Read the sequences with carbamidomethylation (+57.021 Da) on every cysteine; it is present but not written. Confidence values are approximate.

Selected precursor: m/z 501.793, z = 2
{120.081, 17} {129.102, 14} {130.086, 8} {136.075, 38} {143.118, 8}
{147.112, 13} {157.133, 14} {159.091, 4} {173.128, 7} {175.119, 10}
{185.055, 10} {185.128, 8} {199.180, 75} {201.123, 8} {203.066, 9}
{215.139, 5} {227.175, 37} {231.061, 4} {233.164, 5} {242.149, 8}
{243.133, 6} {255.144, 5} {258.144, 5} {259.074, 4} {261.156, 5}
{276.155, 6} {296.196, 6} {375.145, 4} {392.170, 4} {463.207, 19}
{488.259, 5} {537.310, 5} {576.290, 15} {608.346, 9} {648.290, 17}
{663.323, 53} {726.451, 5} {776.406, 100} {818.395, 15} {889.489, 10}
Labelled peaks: y1 at 175.119 | y3 at 392.170 | y4 at 463.207 | y5 at 576.290 | y6 at 663.323 | y7 at 776.406 | y8 at 889.489 | b2 at 227.175 | y3-17 at 375.145 | a2 at 199.180 | internal LA-28 at 157.133 | internal LS-28 at 173.128 | internal LA at 185.128 | internal LS at 201.123
Sequence: IILSLACGR
Reliability: high
Share of listed intensity explained: 61% | Source protein: Transcriptional activator protein Pur-beta-like isoform X1 (LOC116306205, A0A6P8IY80) | Location: 67-75 | Precursor neutral mass: 1001.571 Da | Residues whose order the peaks leave open: C7-G8

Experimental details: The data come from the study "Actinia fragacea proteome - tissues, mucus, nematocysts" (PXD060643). The sample was taken from Actinia fragacea. Experimental condition: material: nematocysts; extract: SDT buffer protein extract, trypsin digest. enzyme=trypsin. For these measurements the instrument was Q Exactive HF.